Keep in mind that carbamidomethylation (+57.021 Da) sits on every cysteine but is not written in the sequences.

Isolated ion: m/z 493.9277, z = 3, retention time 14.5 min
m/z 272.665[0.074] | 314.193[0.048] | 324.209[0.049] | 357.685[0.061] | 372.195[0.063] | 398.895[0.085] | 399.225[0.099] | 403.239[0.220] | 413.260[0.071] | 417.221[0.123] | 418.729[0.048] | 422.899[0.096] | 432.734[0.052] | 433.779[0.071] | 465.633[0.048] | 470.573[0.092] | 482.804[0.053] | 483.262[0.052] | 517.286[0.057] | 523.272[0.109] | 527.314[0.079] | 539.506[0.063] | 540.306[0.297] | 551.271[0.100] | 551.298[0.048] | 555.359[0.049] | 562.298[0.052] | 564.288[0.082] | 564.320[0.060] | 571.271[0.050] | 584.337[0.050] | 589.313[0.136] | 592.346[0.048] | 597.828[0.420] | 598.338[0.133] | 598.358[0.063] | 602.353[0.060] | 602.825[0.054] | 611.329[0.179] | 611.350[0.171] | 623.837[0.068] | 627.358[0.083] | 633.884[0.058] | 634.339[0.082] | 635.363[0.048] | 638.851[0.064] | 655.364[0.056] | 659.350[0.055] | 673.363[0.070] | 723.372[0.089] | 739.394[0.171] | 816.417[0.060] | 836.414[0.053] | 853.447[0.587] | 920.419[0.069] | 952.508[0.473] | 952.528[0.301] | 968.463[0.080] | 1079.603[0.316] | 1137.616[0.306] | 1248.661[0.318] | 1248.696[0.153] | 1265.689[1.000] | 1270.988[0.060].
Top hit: DVAGGKVNQAHLDR
How sure: 0.99
Elemental formula: C61H102N22O21; Explained intensity: 41%; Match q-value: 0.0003
Peak identities:
403.239 y3
523.272 y4-NH3
589.313 y11-NH3++
597.828 y11++
611.329 y5
627.358 b7
739.394 y6
836.414 y7-NH3
952.508 y8
1137.616 y10
1248.661 y12-NH3
1265.689 y12

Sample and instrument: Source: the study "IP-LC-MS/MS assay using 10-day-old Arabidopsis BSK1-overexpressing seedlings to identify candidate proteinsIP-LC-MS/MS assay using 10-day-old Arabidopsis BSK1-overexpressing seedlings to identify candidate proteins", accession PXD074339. In terms of species, the sample is from Arabidopsis thaliana. Sample conditions: material: seedlings; time: 10 days; extract: anti-GFP immunoprecipitation. Proteins were proteolysed with trypsin. Precursors were fragmented using CID; instrument: timsTOF Pro.